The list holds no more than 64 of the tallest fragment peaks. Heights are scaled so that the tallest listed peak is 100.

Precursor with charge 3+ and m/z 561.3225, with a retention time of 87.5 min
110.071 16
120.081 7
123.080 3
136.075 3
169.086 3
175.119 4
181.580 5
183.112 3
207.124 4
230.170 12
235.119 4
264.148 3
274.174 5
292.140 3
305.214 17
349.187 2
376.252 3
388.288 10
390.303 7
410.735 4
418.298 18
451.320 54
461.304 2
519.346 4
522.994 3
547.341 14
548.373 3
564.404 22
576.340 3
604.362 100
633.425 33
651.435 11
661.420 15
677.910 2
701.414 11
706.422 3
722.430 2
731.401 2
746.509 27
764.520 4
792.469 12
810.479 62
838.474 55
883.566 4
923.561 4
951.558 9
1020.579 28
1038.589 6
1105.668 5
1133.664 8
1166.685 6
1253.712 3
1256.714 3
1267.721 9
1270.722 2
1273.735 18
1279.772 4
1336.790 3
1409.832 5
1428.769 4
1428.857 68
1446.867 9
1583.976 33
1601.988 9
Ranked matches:
  [TMTpro]-LEGPHLS[Phospho]LK[TMTpro], 99%
Mods: a TMTpro tag on the N-terminus, phosphorylation on S7 and a TMTpro tag on K9
Chemical formula: C61[13C]14H127N14[15N]4O22P
Theoretical neutral mass: 1680.9461 Da
Error: -0.3 ppm
Backbone bonds with an ion: 8 of 8
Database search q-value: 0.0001
Species: Mus musculus
Measured neutral mass: 1680.946 Da
Identified fragments: 604.362 b3; 810.479 a5; 838.474 b5; 451.320 y1; 633.425 y3-98; 1020.579 b7-98; 746.509 y4-98; 564.404 y2; 418.298 b1; 305.214 cleaved tag; 110.071 imm. H; 547.341 b2; 701.414 b4; 951.558 b6; 1133.664 b8-98; 390.303 a1; 1166.685 y8-98; 207.124 int. PH-28; 235.119 int. PH; 923.561 a6; 883.566 y5-98; 519.346 a2; 410.735 b5-18(2+); 292.140 int. GPH; 731.401 y3

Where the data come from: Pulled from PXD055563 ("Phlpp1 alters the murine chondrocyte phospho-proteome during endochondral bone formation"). Sample origin: Mus musculus. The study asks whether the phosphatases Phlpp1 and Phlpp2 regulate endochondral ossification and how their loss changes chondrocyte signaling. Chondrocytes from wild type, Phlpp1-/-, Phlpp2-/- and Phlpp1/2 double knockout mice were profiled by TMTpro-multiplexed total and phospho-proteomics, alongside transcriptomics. Sample details: material: chondrocytes; extract: phosphopeptide enriched (Fe-NTA); fraction: 05. The proteins were cleaved with trypsin. Source instrument: Orbitrap Fusion Lumos.